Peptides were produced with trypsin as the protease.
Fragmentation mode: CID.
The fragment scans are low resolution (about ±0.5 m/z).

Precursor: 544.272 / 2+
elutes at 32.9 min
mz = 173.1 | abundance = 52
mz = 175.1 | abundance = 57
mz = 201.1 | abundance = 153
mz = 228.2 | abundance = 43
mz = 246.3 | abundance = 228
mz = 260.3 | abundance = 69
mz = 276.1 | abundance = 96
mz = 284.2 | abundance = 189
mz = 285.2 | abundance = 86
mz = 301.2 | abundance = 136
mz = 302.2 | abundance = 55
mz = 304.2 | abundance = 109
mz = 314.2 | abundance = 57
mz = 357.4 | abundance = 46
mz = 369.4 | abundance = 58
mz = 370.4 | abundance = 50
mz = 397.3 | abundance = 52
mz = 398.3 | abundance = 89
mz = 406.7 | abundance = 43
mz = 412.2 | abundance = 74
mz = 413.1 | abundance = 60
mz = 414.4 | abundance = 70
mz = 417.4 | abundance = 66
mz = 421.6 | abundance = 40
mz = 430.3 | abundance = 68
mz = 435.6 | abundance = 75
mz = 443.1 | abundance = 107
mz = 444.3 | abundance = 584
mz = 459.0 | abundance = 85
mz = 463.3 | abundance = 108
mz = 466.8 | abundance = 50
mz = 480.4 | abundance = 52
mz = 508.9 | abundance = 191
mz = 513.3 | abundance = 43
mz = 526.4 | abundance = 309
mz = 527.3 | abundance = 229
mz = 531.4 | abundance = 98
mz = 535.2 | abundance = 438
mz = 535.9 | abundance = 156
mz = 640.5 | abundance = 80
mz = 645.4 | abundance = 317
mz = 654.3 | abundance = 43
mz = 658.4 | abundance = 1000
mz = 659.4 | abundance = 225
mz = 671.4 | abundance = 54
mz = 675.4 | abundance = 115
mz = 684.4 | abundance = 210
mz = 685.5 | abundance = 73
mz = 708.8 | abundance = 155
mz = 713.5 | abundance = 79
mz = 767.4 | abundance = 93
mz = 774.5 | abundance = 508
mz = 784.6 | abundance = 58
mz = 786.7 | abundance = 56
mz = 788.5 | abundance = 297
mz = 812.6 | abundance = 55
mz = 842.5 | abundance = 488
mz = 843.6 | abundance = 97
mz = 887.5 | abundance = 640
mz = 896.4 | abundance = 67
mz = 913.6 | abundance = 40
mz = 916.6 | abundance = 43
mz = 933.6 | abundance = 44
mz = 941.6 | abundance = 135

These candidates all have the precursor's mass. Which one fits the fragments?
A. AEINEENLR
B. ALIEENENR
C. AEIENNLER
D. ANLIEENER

C, i.e. AEIENNLER. Number of matched b and y ions: 9 for A, 3 for B, 15 for C and 6 for D.

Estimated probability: 0.99
Explained peaks: 887.5 (y7), 444.3 (y7^2+), 774.5 (y6), 535.2 (p-H2O^2+), 645.4 (y5), 508.9 (y8^2+), 201.1 (b2), 304.2 (y2), 443.1 (b4), 531.4 (y4), 767.4 (b7-NH3), 896.4 (b8-NH3), 417.4 (y3), 784.6 (b7), 175.1 (y1), 314.2 (b3), 671.4 (b6), 173.1 (a2), 513.3 (y4-H2O), 654.3 (b6-NH3), 913.6 (b8)